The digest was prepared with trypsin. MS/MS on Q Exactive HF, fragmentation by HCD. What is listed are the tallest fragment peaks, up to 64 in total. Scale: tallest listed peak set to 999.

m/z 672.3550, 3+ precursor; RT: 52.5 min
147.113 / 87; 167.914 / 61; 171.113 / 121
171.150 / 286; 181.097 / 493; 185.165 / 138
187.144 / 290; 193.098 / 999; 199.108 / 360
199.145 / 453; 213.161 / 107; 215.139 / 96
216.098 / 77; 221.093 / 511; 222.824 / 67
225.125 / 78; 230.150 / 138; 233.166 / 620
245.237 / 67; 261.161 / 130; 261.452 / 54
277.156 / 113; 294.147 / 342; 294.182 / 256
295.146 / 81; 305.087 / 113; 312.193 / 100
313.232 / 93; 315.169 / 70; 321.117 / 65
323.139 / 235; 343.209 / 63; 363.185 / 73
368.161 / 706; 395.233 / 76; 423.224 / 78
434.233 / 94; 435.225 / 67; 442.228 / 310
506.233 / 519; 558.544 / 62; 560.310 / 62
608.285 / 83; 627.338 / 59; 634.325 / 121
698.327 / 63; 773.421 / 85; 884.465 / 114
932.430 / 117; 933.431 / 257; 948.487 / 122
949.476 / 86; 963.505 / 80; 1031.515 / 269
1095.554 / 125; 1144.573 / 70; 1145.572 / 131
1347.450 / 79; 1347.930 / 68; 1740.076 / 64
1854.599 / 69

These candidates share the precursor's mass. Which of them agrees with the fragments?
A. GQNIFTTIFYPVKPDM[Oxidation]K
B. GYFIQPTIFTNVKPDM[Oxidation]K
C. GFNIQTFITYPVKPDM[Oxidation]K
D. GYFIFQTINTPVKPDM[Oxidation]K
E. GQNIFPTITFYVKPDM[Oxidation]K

Candidate B. How many b and y ions does each candidate match? 5 for A, 8 for B, 4 for C, 6 for D and 5 for E.

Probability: 0.99
Labelled peaks: 193.098 is a(2) | 368.161 is b(3) | 506.233 is y(4) | 221.093 is b(2) | 294.147 is y(2) | 442.228 is y(4)-CH4SO | 294.182 is int PTI-H2O | 230.150 is y(2)-CH4SO | 1095.554 is y(9) | 948.487 is y(8) | 634.325 is y(5) | 312.193 is int PTI | 147.113 is y(1) | 315.169 is int TNV | 560.310 is int PTIFT